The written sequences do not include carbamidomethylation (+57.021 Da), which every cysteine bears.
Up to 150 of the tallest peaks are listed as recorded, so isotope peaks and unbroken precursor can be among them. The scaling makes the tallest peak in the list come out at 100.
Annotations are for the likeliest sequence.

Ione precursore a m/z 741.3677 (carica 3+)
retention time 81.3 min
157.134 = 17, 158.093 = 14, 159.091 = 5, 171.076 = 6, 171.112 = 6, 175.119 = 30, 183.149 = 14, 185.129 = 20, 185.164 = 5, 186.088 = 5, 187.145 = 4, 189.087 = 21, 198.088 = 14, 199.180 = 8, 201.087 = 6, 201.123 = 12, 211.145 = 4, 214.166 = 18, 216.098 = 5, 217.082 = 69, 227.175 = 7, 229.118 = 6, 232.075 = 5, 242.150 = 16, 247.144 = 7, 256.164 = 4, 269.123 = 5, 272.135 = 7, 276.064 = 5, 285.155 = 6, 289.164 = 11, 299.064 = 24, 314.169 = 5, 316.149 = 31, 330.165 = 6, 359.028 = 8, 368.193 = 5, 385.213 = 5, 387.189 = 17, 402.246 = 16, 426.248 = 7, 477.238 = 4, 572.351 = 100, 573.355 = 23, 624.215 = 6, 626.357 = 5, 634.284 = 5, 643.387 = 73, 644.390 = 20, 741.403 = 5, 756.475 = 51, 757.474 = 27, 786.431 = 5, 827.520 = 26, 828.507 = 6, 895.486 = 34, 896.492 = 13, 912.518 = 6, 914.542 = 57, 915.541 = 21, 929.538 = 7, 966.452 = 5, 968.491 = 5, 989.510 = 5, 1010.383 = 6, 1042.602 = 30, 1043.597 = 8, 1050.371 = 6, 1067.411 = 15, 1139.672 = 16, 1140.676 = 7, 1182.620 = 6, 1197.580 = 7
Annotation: 175.119: y1, 289.164: y2, 402.246: y3, 572.351: y5, 643.387: y6, 756.475: y7, 827.520: y8, 914.542: y9, 1042.602: y10, 217.082: b2, 316.149: b3, 387.189: b4, 1010.383: b9, 1067.411: b10, 158.093: y1-NH3, 272.135: y2-NH3, 626.357: y6-NH3, 1050.371: b10-NH3, 189.087: a2, 157.134: int. AL-CO, 171.112: int. VA, 185.129: int. AL, 186.088: int. NA, 198.088: int. QS-H2O, 199.180: int. LI-CO, 201.123: int. EV-CO, 216.098: int. QS, 227.175: int. LI, 229.118: int. EV, 232.075: int. AC, 242.150: int. LQ, 256.164: int. ALA, 276.064: int. CD, 573.355: y5 M+1, 644.390: y6 M+1, 757.474: y7 M+1, 915.541: y9 M+1, 1043.597: y10 M+1
Possible identities: {"SEVACDYNAGLQSALAGLINR": "99%"}
Modifications: only the fixed ones; Formula: C93H152N28O33S; Monoisotopic mass: 2221.0797 Da; Share of listed intensity explained: 74%; Cleavages seen: 14 of 20; Species: Dreissena polymorpha; Measured neutral mass: 2221.081 Da; Residues the ladder does not order: S1-E2, C5-A9, G17-L18

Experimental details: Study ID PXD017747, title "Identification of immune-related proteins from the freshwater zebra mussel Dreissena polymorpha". Origin (species): Dreissena polymorpha. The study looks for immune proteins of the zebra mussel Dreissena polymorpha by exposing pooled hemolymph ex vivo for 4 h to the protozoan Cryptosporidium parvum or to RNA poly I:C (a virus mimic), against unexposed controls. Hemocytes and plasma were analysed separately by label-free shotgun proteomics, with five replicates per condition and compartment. Protein digestion was performed with trypsin. The instrument was Q Exactive HF.